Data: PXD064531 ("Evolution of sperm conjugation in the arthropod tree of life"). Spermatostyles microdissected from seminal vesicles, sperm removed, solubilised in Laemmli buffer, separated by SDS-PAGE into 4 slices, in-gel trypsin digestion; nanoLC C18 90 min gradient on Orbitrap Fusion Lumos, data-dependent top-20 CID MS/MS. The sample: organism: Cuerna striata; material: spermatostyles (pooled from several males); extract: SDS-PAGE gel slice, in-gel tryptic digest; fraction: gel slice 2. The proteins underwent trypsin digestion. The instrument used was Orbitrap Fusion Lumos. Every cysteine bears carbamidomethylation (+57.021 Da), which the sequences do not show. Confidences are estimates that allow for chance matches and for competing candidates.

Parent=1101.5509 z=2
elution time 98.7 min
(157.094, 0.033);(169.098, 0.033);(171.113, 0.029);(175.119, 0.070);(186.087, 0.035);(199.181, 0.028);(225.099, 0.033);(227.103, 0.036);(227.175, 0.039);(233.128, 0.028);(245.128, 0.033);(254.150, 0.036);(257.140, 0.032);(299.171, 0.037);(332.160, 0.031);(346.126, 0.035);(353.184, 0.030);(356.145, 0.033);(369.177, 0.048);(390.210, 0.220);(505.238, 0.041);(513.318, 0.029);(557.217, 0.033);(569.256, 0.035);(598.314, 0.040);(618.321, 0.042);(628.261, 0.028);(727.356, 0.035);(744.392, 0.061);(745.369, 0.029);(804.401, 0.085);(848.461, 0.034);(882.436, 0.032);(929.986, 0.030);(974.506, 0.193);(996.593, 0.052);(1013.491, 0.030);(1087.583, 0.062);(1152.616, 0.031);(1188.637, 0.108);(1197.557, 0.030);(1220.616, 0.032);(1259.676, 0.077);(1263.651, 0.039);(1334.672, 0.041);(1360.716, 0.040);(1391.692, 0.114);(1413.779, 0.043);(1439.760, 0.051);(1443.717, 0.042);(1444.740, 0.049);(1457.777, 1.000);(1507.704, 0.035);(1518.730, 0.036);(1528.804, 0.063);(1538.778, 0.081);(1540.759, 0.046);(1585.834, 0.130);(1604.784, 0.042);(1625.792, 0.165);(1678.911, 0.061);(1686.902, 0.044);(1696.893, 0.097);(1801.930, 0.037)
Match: VATEDTGAPTATIGLWIDAGSR 0.99
Modifications: none | Elemental formula: C95H152N26O34 | Calculated monoisotopic mass: 2201.0964 Da | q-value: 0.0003 | Measured neutral mass: 2201.087 Da | Order not fixed by the main ion series: V1-A2, T3-T6, G14-L15, A19-S21
Fragment matches: int. AP = 169.10, b2 = 171.11, y1 = 175.12, y2-NH3 = 245.13, b3-H2O = 254.15, int. TED = 346.13, y4 = 390.21, y5 = 505.24, y6 = 618.32, y7 = 804.40, y9 = 974.51, y10 = 1087.58, y11 = 1188.64, y12 = 1259.68, y13 = 1360.72, y14-H2O = 1439.76, y14 = 1457.78, y15 = 1528.80, y16 = 1585.83